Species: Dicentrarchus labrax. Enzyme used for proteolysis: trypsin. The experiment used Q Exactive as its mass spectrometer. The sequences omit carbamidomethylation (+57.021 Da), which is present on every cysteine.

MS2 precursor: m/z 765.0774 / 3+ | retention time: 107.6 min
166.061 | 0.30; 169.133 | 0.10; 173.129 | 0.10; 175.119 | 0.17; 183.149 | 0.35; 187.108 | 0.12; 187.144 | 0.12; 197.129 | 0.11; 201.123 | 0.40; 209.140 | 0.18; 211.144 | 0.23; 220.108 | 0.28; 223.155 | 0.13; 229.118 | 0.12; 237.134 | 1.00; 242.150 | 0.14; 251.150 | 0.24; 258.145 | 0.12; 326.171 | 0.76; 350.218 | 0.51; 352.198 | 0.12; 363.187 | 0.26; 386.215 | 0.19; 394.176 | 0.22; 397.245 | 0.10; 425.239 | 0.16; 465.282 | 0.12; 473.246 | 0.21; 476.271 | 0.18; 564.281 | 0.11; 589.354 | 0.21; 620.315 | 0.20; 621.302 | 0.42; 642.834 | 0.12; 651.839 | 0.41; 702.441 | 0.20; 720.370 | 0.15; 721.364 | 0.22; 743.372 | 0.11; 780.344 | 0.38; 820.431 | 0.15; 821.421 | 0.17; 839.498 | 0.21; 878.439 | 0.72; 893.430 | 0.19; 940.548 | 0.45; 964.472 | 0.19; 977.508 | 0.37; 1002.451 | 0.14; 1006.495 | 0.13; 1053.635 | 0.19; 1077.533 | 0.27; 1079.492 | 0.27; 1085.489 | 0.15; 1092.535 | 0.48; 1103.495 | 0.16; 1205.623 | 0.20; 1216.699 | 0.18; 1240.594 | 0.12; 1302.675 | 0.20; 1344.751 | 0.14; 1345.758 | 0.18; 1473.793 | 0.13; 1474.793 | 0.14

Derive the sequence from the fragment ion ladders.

For precursor m/z 765.0774 and charge 3+: neutral mass 2292.210 Da.

Take water plus a proton (19.018) as the start and read the y series from the C-terminus:
y(n) 363.187: +344.169 = an open gap
y(n) 476.271: +113.084 = L/I
y(n) 589.354: +113.083 = L/I
y(n) 702.441: +113.087 = L/I
y(n) 839.498: +137.057 = H
y(n) 940.548: +101.050 = T
y(n) 1053.635: +113.087 = L/I
y(n) 1216.699: +163.064 = Y
y(n) 1344.751: +128.052 = a mass that would fit Q, or A + G
y(n) 1473.793: +129.042 = E
How far from the last y ion to MH+? 819.42 = an open gap

b series read N-terminus first; origin at a proton (1.007):
b2 237.134: +236.127 = a mass that would fit H + V
b3 350.218: +113.084 = L/I
b(n) 721.364: +371.146 = an open gap
b(n) 820.431: +99.067 = V
b(n) 1006.495: +186.064 = a mass that would fit W, or A + D, or E + G
b(n) 1077.533: +71.038 = A
b(n) 1240.594: +163.061 = Y

Joining the ladders at b 1006.495 and y 1344.751: 57.02 = G

Putting the steps together: [236.127 Da]L[371.146 Da]VEGAYLTHLLL[344.169 Da]. This is not a full sequence. L stands for leucine or isoleucine, which have the same mass.

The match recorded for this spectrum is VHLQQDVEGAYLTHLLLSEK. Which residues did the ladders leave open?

VH accounts for the 236.127 gap (calc. 236.127).
QQD accounts for the 371.146 gap (calc. 371.144).
SEK accounts for the 344.169 gap (calc. 344.170).
Peptide mass: 2292.211 Da (calculated).

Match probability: 99%
Fragment annotation:
mz,ion
209.140,a2+
237.134,b2+
258.145,y2-H2O+
350.218,b3+
352.198,int LTH
363.187,y3+
465.282,int LTHL
476.271,y4+
589.354,y5+
702.441,y6+
721.364,b6+
820.431,b7+
839.498,y7+
940.548,y8+
1006.495,b9+
1053.635,y9+
1077.533,b10+
1216.699,y10+
1240.594,b11+
1344.751,y12+
1345.758,y12+ isotope
1473.793,y13+
1474.793,y13+ isotope
Further peaks fit a co-eluting peptide: DLPLDVGTVGGLSCK, charge 2, m/z 765.90; its peaks: b2+ 229.118, b3+ 326.171, y3+ 394.176, y5+ 564.281, y6+ 621.302, y7+ 720.370, y8+ 821.421, y9+ 878.439, y10+ 977.508, y11+ 1092.535, y12+ 1205.623, y13+ 1302.675